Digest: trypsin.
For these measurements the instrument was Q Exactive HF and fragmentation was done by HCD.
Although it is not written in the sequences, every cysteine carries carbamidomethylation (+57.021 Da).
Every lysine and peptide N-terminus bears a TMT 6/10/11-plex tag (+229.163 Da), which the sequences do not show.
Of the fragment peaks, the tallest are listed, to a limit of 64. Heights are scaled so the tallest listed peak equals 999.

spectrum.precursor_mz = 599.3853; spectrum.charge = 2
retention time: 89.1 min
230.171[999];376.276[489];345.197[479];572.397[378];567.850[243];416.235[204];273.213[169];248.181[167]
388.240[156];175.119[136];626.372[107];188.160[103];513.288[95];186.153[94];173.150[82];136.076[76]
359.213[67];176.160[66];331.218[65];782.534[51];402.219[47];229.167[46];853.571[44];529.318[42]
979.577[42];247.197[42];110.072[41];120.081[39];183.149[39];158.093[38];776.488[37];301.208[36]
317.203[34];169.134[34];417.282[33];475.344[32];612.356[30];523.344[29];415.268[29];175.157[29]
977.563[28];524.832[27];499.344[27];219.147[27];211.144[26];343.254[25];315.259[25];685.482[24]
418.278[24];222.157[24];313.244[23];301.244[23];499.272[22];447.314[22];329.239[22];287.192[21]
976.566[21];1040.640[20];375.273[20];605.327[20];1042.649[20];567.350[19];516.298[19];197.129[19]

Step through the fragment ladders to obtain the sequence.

Precursor m/z 599.3853 at 2+ works out to 1196.756 Da neutral mass.

We read the y series from the C-terminus, starting from water plus a proton (19.018):
y1 376.276: +357.258 = K(+229.16)
y2 475.344: +99.068 = V
y3 572.397: +97.053 = P
y4 685.482: +113.085 = L/I
y5 782.534: +97.052 = P
y6 853.571: +71.037 = A
Intact peptide (MH+) less the final y ion: 344.19 = D with the terminal +229.16

With a proton (1.007) as the starting point, the b ladder from the N-terminus reads:
b1 345.197: +344.190 = D with the terminal +229.16
b2 416.235: +71.038 = A
b3 513.288: +97.053 = P
b4 626.372: +113.084 = L/I
Difference between MH+ less water and the last b ion: 553.38 = a gap that this step does not resolve

So the match is DAPLPVK, and its mass works out to 1196.753 Da. The mass differences alone cannot distinguish L from I.

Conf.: confident, 99%
Peak annotations:
mz,ion
230.17,tag ion
317.20,a1
345.20,b1
376.28,y1
388.24,a2
416.24,b2
475.34,y2
513.29,b3
572.40,y3
626.37,b4
685.48,y4
782.53,y5
853.57,y6